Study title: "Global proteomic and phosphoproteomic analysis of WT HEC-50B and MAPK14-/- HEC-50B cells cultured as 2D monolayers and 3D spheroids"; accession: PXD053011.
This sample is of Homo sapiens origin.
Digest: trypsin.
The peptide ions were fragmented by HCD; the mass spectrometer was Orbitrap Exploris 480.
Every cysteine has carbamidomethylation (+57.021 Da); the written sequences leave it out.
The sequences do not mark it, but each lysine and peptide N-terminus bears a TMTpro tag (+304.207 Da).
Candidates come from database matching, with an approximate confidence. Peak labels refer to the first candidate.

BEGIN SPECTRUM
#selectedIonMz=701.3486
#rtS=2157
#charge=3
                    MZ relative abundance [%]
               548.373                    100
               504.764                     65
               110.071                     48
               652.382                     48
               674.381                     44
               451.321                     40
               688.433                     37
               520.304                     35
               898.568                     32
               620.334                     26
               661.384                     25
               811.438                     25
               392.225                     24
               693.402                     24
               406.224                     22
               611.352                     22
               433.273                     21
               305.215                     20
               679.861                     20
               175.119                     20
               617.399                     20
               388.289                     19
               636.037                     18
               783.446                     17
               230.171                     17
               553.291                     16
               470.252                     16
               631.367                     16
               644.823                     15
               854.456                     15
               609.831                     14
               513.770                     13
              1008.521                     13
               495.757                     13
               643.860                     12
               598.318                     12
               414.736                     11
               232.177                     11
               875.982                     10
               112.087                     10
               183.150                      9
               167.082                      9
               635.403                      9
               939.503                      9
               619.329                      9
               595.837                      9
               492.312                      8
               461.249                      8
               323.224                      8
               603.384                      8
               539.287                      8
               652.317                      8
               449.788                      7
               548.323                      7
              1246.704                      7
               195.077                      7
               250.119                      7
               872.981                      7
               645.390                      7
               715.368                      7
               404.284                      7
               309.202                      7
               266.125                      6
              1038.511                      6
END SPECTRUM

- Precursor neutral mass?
  Neutral mass = 3 × (m/z − 1.00728) = 2101.024 Da.

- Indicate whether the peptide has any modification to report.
  Modified: yes (phosphorylation on S7 and phosphorylation on S11).

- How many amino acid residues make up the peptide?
  Length: 13 residues.

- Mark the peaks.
  451.321 [y1 +K], 548.373 [y2 +P], 715.368 [y3 +S(+79.97)], 433.273 [b1 +Q], 520.304 [b2 +S], 674.381 [b4 +PG], 811.438 [b5 +H], 406.224 [b5++], 939.503 [b6 +Q], 470.252 [b6++], 617.399 [y3-H3PO4], 309.202 [y3-H3PO4++], 688.433 [y4-H3PO4], 898.568 [y6-H3PO4], 449.788 [y6-H3PO4++], 461.249 [b6-H2O++], 1008.521 [b7-H3PO4], 504.764 [b7-H3PO4++], 553.291 [b8-H3PO4++], 609.831 [b9-H3PO4++], 492.312 [a2], 783.446 [a5], 266.125 [internal-HQ], 110.071 [imm. H], 305.215 [whole tag]

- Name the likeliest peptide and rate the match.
  QSPGHQS(+79.97)PLAS(+79.97)PK (0.99)

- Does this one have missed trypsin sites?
  Zero missed sites.

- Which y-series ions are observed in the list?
  y1, y2 and y3.